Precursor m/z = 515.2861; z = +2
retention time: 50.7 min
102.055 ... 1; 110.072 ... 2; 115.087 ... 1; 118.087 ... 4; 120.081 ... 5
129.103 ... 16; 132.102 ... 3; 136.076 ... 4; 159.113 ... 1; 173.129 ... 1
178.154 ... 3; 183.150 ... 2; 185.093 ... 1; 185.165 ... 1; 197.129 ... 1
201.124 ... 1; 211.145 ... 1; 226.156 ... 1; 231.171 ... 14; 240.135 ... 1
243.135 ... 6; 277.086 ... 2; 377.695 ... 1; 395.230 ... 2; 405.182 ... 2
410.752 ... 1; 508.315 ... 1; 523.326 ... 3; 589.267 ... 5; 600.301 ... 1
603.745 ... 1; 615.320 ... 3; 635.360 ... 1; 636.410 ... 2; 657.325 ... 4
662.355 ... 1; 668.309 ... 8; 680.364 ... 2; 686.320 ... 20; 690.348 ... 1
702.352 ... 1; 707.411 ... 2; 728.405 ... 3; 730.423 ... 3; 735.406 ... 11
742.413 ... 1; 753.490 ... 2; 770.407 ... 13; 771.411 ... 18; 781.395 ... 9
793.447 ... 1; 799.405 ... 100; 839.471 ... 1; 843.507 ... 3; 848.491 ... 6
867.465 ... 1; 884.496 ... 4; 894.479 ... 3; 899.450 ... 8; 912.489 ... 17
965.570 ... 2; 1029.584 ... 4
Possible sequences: {"M[Oxidation]EKPSPLLV": "99%"}
Modified residues: oxidation on M1
Monoisotopic mass: 1028.5576 Da
Intensity explained: 68%
Observed mass: 1028.558 Da
Order not shown by the fragments: M1-E2, P4-S5
Explained peaks: 118.087: y1 | 231.171: y2 | 753.490: y7 | 277.086: b2 | 405.182: b3 | 589.267: b5 | 686.320: b6 | 799.405: b7 | 912.489: b8 | 668.309: b6-18 | 735.406: b7-64 | 781.395: b7-18 | 848.491: b8-64 | 894.479: b8-18 | 771.411: a7 | 884.496: a8 | 183.150: internal PL-28 | 185.093: internal PS | 211.145: internal PL | 226.156: internal KP | 395.230: internal PSPL | 508.315: internal PSPLL | 102.055: Imm-E

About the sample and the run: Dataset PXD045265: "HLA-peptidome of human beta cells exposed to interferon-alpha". The sample originates from Homo sapiens. Conditions of this sample: strain: ECN90 beta-cell line; material: pancreatic beta cells; treatment: interferon-alpha; fraction: even HPLC fractions pool. No protease was used to prepare these peptides. Which instrument? Q Exactive HF.